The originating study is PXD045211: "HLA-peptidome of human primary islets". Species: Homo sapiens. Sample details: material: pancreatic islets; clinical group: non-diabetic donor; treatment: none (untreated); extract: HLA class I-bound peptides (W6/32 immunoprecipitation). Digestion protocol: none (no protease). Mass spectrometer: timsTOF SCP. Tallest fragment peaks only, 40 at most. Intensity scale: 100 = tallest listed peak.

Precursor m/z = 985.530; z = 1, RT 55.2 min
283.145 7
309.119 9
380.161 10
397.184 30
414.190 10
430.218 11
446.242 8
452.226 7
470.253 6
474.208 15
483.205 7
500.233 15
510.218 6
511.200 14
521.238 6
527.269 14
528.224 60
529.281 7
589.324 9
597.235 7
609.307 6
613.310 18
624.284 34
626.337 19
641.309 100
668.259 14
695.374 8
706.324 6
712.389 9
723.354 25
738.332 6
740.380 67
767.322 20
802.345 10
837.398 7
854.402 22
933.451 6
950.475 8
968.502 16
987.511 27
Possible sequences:
1. NPNAMLVNL (0.99)
Modifications: none | Theoretical neutral mass: 984.5063 Da | Explained intensity: 68% | Cleavages seen: 4 of 8 | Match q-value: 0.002 | Source protein: Ras GTPase-activating-like protein IQGAP1 (IQGAP1, P46940) | Species: Homo sapiens | Neutral mass: 984.523 Da | Order not shown by the fragments: N1-A4, N8-L9
Matched peaks: b4 (397.184), b5 (528.224), b6 (641.309), b7 (740.380), b4-NH3 (380.161), b5-H2O (510.218), b5-NH3 (511.200), b6-NH3 (624.284), b7-NH3 (723.354), b8-NH3 (837.398), a5 (500.233), a6 (613.310), a7 (712.389), precursor-NH3 (968.502), int. PNA (283.145), int. NAML (430.218), int. PNAML (527.269), int. PNAMLV (626.337)